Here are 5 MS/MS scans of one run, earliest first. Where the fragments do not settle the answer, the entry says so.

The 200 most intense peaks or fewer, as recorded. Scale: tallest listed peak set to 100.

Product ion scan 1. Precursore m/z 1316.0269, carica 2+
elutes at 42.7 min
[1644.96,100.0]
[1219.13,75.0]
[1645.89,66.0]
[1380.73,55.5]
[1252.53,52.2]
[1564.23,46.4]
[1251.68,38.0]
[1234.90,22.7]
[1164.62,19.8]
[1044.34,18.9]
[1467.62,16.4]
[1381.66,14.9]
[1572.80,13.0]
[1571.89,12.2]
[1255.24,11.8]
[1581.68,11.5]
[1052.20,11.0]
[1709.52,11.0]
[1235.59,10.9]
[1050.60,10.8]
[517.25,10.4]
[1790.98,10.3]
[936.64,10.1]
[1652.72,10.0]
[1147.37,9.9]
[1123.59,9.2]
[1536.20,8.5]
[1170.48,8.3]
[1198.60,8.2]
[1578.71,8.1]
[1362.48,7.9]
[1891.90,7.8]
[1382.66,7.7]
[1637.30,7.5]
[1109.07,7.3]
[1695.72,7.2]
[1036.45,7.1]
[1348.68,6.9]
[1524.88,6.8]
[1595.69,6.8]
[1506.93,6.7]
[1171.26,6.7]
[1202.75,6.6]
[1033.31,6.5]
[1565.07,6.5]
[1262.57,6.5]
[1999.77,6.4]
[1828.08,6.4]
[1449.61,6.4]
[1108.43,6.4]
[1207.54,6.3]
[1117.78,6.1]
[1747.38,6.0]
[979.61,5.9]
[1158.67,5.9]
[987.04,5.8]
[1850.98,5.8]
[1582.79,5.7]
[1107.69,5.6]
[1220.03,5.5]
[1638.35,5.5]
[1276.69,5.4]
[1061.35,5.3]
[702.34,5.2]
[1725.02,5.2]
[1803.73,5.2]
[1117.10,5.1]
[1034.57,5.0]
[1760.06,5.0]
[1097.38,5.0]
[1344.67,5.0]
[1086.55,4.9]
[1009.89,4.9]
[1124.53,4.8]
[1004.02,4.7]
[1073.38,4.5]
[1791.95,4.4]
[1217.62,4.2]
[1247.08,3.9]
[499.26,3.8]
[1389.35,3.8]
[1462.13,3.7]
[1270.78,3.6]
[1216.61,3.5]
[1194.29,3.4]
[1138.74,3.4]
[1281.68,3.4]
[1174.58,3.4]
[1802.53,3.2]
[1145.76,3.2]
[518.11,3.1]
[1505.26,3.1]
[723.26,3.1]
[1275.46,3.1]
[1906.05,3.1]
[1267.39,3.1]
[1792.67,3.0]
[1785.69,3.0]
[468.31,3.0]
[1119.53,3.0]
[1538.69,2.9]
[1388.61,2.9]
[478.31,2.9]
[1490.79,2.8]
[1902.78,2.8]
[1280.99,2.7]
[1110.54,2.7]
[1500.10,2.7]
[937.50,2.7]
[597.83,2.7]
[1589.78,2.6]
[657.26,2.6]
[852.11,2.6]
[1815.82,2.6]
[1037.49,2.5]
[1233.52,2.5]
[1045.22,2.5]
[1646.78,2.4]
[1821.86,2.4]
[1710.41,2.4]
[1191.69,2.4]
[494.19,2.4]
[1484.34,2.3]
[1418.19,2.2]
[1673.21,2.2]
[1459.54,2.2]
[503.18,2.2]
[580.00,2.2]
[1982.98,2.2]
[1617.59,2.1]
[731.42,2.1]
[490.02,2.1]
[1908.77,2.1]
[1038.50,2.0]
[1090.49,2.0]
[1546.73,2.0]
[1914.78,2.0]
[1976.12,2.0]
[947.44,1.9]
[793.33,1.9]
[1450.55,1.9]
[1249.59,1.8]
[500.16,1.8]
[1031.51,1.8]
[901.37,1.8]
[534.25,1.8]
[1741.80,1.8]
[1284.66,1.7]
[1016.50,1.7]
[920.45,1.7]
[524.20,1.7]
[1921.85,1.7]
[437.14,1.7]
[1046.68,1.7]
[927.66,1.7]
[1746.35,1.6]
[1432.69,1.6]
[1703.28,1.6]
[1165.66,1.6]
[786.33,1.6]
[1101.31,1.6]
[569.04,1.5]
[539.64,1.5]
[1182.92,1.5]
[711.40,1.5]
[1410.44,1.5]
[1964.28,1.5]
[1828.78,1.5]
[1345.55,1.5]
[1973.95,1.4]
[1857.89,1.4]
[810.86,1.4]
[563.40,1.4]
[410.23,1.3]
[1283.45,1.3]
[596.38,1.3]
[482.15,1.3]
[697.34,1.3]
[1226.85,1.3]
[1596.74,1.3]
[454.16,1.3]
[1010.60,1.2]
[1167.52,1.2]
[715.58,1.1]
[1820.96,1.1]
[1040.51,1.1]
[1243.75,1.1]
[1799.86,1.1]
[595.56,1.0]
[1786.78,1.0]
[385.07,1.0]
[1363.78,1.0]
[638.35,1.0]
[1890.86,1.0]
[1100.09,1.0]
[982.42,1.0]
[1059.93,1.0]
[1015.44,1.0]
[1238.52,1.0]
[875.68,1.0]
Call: QC(cam)NNPPPQNGGSPC(cam)SGPASETLDC(cam)S, probability 90%
Labelled peaks: 494.19 = y4 | 499.26 = b4-H2O | 517.25 = b4 | 518.11 = b4 M+1 | 936.64 = b8 | 937.50 = b8 M+1 | 979.61 = y9 | 1036.45 = y10 | 1037.49 = y10 M+1 | 1050.60 = b9 | 1090.49 = b10-NH3 | 1107.69 = b10 | 1123.59 = y11 | 1124.53 = y11 M+1 | 1147.37 = b11-NH3 | 1164.62 = b11 | 1165.66 = b11 M+1 | 1251.68 = b12 | 1348.68 = b13 | 1380.73 = y13 | 1381.66 = y13 M+1 | 1449.61 = y14-H2O | 1450.55 = y14-H2O M+1 | 1467.62 = y14 | 1490.79 = b14-H2O | 1578.71 = b15-NH3 | 1581.68 = y16 | 1582.79 = y16 M+1 | 1595.69 = b15 | 1596.74 = b15 M+1 | 1652.72 = b16 | 1695.72 = y17

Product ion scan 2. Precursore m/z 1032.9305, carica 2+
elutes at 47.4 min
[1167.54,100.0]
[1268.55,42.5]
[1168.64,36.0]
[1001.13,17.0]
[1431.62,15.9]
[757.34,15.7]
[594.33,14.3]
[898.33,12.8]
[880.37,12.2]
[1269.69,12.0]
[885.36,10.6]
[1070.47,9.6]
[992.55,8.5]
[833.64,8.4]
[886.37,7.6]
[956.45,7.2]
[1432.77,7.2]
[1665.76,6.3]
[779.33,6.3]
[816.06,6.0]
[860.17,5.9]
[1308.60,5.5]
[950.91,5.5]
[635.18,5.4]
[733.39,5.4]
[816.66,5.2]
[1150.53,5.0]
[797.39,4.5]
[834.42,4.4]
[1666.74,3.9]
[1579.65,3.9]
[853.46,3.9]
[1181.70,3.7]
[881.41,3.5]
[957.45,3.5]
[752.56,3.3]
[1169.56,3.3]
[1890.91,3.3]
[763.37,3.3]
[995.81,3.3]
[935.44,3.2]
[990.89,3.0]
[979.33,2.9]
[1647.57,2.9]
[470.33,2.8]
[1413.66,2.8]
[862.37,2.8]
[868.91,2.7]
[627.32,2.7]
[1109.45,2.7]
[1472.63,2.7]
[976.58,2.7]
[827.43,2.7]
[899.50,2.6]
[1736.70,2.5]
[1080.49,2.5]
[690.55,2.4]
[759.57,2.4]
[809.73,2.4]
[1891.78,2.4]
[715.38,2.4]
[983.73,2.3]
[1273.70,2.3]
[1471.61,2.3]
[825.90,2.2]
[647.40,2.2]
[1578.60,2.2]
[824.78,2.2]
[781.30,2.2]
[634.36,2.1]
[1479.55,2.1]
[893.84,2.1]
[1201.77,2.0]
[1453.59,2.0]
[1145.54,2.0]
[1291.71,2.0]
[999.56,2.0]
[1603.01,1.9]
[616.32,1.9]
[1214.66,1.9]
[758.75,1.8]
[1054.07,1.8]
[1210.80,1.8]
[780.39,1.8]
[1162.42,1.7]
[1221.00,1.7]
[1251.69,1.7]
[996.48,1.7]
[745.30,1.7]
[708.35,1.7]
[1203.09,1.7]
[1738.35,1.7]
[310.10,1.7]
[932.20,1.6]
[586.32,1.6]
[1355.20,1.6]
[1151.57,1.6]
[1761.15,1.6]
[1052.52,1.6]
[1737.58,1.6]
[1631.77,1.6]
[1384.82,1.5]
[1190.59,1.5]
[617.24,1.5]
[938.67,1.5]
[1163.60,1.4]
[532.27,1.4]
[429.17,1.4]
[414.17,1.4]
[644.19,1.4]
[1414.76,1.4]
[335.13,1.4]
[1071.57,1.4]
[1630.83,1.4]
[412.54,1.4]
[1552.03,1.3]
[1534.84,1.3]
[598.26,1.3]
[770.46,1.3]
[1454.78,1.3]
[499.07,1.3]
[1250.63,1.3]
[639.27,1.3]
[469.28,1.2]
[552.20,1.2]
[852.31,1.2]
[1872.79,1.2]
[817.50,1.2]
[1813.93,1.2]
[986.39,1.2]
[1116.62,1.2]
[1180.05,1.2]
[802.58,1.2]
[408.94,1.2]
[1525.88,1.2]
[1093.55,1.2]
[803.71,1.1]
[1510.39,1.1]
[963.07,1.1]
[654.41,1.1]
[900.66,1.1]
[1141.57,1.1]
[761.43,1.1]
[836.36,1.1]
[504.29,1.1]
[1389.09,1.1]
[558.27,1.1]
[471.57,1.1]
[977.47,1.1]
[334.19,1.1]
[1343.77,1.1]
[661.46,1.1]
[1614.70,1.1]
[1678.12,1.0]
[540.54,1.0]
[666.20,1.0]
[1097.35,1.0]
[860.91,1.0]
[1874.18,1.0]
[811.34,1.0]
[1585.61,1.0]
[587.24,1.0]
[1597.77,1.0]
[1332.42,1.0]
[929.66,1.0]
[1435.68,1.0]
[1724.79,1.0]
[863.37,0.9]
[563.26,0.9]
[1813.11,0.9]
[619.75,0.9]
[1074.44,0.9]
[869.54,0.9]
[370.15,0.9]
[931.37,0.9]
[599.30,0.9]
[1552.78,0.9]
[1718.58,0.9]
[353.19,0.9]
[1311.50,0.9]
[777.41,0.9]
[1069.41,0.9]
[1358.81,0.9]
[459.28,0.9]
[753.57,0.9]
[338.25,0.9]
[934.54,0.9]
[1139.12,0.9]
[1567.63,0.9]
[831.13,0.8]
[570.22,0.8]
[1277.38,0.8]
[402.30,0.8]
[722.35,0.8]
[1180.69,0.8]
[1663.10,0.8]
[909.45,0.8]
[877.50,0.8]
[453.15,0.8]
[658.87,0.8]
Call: GGDVASM(ox)YTPNAQYC(cam)QMR, probability 99%
Labelled peaks: 594.33 = y4 | 634.36 = b7 | 757.34 = y5 | 779.33 = b8-H2O | 780.39 = b8-H2O M+1 | 797.39 = b8 | 833.64 = y13^2 | 868.91 = y14^2 | 880.37 = b9-H2O | 881.41 = b9-H2O M+1 | 885.36 = y6 | 886.37 = y6 M+1 | 898.33 = b9 | 899.50 = b9 M+1 | 956.45 = y7 | 957.45 = y7 M+1 | 1070.47 = y8 | 1071.57 = y8 M+1 | 1109.45 = b11 | 1150.53 = y9-NH3 | 1151.57 = y9-NH3 M+1 | 1167.54 = y9 | 1168.64 = y9 M+1 | 1268.55 = y10 | 1269.69 = y10 M+1 | 1308.60 = b13 | 1413.66 = y11-H2O | 1414.76 = y11-H2O M+1 | 1431.62 = y11 | 1432.77 = y11 M+1 | 1453.59 = b14-H2O | 1454.78 = b14-H2O M+1 | 1471.61 = b14 | 1578.60 = y12 | 1665.76 = y13 | 1666.74 = y13 M+1 | 1736.70 = y14 | 1737.58 = y14 M+1 | 1890.91 = b17 | 1891.78 = b17 M+1

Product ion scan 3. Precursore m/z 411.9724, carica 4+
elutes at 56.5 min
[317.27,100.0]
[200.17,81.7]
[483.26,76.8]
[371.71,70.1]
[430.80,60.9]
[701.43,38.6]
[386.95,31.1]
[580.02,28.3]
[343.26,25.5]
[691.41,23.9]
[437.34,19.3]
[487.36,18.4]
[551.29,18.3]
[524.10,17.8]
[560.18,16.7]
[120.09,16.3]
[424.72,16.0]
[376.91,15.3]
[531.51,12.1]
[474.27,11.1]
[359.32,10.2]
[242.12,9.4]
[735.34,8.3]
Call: RNESLTATDGLRGVR, probability 75% / something unlisted, probability 25%
Labelled peaks: 386.95 = y7^2 or b7^2 | 437.34 = y8^2 or b8^2 | 487.36 = y4 or b4 | 580.02 = b11^2 or y11^2 | 701.43 = b6

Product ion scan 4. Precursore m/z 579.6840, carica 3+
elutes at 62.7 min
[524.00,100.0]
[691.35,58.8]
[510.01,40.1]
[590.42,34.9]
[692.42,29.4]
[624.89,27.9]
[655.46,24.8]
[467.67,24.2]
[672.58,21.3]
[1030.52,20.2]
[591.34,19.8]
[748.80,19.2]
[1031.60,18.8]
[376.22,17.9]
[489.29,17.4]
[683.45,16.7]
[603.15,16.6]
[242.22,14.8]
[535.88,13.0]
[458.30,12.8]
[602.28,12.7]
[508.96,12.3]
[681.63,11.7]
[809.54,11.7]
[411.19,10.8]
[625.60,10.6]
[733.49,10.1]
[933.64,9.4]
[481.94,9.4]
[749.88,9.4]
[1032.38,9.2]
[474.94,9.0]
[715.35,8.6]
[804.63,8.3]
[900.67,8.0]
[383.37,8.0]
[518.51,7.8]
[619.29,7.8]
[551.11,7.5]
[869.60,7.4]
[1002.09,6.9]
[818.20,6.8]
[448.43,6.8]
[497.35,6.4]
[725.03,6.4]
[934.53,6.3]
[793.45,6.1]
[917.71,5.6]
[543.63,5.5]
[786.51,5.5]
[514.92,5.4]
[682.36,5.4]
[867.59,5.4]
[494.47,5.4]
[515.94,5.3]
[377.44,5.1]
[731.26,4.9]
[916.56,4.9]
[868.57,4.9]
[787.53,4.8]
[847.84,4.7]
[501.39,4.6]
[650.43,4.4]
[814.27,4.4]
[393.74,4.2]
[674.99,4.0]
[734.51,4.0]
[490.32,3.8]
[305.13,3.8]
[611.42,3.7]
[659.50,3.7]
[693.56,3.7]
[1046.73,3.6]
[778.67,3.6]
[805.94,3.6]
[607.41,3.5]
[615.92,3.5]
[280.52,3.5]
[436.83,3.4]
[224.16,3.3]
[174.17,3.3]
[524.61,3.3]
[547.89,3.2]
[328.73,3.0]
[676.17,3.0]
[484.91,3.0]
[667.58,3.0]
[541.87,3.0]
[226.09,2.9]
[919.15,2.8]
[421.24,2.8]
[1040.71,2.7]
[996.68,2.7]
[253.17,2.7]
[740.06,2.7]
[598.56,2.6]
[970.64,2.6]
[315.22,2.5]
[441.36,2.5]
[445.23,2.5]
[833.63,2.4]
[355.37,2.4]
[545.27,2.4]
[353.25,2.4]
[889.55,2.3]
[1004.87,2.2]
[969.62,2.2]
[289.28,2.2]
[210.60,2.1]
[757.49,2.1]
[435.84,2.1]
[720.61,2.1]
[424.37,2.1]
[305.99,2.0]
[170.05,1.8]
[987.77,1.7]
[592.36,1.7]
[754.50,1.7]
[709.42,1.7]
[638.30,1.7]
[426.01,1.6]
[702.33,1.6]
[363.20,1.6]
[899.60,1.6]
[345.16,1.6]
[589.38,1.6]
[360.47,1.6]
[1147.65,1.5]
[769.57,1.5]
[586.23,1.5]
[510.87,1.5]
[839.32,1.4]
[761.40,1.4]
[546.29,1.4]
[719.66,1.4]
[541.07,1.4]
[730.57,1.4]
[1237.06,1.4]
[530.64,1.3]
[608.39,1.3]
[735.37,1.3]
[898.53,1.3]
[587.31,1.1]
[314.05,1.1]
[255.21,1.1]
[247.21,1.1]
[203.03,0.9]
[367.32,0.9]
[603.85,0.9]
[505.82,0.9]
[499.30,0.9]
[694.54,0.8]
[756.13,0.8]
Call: LQLKHLSLLTTLSNR, probability 99%
Labelled peaks: 224.16 = b2-H2O | 242.22 = b2 | 289.28 = y2 | 376.22 = y3 | 411.19 = b7^2 or b11-H2O^3 | 458.30 = b8-H2O^2 | 467.67 = b8^2 | 489.29 = y4 | 490.32 = y4 M+1 | 524.00 = b9^2 | 590.42 = y5 | 624.89 = b11^2 | 672.58 = b12-H2O^2 | 681.63 = b12^2 | 691.35 = y6 | 692.42 = y6 M+1 | 725.03 = b13^2 | 733.49 = b6 | 734.51 = b6 M+1 | 748.80 = y13^2 | 933.64 = b8 | 934.53 = b8 M+1 | 1046.73 = b9

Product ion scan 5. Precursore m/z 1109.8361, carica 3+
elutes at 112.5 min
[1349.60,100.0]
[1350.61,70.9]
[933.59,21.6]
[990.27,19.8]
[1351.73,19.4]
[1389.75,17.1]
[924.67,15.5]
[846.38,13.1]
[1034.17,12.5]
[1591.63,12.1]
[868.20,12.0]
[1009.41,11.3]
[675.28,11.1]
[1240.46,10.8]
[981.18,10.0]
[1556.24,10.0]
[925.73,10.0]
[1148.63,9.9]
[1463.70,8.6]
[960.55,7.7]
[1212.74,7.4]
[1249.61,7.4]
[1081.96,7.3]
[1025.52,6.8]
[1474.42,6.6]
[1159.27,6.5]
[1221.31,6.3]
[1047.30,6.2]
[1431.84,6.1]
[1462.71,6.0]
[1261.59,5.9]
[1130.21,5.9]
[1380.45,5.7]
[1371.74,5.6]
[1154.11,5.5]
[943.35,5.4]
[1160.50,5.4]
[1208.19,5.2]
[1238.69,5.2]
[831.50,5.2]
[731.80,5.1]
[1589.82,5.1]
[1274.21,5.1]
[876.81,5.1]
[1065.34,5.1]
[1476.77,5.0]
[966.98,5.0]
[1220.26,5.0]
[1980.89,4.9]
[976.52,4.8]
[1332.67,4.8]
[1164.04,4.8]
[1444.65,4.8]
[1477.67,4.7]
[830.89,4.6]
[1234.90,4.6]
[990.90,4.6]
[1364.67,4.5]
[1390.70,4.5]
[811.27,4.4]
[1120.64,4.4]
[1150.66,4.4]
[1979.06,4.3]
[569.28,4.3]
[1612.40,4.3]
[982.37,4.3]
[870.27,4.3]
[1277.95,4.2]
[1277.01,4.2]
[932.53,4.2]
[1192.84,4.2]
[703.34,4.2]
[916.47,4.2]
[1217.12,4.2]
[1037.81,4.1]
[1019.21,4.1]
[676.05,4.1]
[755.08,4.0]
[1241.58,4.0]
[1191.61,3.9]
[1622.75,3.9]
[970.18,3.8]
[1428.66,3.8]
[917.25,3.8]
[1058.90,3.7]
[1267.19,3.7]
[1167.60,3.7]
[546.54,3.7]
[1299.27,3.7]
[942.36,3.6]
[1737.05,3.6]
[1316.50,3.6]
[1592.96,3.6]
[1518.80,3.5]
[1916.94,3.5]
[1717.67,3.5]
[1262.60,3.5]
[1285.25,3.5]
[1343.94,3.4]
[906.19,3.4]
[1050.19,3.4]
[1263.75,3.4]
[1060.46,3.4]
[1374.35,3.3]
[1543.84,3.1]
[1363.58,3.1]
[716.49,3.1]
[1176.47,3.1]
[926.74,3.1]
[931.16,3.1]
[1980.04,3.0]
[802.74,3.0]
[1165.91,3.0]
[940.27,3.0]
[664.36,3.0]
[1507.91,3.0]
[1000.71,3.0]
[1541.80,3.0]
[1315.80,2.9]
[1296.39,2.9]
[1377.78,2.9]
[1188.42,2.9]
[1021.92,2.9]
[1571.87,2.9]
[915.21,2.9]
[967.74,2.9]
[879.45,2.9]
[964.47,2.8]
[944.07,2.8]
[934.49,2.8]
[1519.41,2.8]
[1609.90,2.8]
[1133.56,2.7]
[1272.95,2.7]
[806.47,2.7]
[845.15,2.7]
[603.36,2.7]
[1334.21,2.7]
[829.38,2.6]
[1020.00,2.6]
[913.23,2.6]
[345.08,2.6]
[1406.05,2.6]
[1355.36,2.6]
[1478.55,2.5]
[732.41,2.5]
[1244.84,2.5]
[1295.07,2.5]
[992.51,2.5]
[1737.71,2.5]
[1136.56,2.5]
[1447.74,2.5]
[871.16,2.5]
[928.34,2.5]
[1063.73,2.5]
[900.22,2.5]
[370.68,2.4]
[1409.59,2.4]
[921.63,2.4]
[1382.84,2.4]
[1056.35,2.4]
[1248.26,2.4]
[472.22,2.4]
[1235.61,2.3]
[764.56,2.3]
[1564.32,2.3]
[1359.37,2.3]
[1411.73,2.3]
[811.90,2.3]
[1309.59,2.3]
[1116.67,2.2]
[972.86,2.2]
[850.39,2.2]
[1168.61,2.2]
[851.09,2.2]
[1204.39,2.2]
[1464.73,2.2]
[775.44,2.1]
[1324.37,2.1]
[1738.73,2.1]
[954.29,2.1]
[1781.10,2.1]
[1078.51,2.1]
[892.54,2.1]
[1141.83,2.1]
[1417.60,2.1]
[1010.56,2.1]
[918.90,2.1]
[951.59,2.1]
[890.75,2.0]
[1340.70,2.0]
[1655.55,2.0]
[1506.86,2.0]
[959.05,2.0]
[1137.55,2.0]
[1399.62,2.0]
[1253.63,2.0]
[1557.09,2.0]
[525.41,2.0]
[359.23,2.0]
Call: KDDIMLDEGMLQSLM(ox)ELPDQYNYGMYAK, probability 99%
Labelled peaks: 359.23 = b3 | 472.22 = b4 | 603.36 = b5 | 675.28 = y11^2 | 716.49 = b6 | 732.41 = y6 | 831.50 = b7 | 846.38 = y7 | 924.67 = b16-H2O^2 | 933.59 = b16^2 | 981.18 = b17-H2O^2 | 990.27 = b17^2 | 1009.41 = y8 | 1010.56 = y8 M+1 | 1034.17 = y17^2 | 1148.63 = b10 | 1240.46 = y21-H2O^2 or y21-NH3^2 | 1261.59 = b11 | 1262.60 = b11 M+1 | 1349.60 = y11 | 1350.61 = y11 M+1 | 1389.75 = b12 | 1390.70 = b12 M+1 | 1462.71 = y12 | 1589.82 = b14 | 1591.63 = y13 or b27^2 | 1979.06 = b17 | 1980.04 = b17 M+1

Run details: Biological source: Homo sapiens. Sample conditions: material: blood plasma, immunodepleted of 14 abundant proteins. For digestion, trypsin was used. The spectra come from LTQ Orbitrap Elite, and fragmentation was by CID. Fragment masses are of low resolution, good to about 0.5 m/z.